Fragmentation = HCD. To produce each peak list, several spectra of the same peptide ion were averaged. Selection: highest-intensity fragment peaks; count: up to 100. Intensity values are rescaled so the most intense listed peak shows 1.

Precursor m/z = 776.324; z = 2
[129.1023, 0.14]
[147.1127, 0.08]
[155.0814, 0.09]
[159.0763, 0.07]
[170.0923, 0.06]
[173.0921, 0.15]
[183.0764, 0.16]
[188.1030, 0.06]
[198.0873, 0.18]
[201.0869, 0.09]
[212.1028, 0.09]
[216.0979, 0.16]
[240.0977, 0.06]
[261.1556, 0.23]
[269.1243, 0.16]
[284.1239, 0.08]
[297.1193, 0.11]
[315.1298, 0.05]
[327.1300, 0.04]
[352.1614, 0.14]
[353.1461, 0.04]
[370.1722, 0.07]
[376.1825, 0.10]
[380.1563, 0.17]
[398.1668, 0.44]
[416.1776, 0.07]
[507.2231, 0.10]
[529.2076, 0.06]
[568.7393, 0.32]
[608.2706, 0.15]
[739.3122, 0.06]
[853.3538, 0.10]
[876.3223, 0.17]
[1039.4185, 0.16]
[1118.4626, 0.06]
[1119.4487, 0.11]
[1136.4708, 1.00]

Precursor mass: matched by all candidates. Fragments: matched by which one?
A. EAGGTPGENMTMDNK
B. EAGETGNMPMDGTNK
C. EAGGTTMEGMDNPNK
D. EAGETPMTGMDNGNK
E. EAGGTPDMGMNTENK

A, which is EAGGTPGENMTMDNK. The number of matched b and y ions is 13 for A, 3 for B, 7 for C, 3 for D and 8 for E.

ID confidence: 99%
Peak labels: y10 1136.47 | b5-H2O 398.17 | y10²⁺ 568.74 | y2 261.16 | internal GGT-H2O 198.09 | b2-H2O 183.08 | y9 1039.42 | internal GGT 216.10 | y5 608.27 | a2 173.09 | y1-H2O 129.10 | b4-H2O 297.12 | y10-NH3 1119.45 | y4 507.22 | y3 376.18 | y7 853.35 | internal PG 155.08 | b2 201.09 | internal PGE 284.12 | y1 147.11 | b5 416.18 | internal GT 159.08 | y6 739.31 | y10-H2O 1118.46 | b3-H2O 240.10 | internal PGENM 529.21 | b4 315.13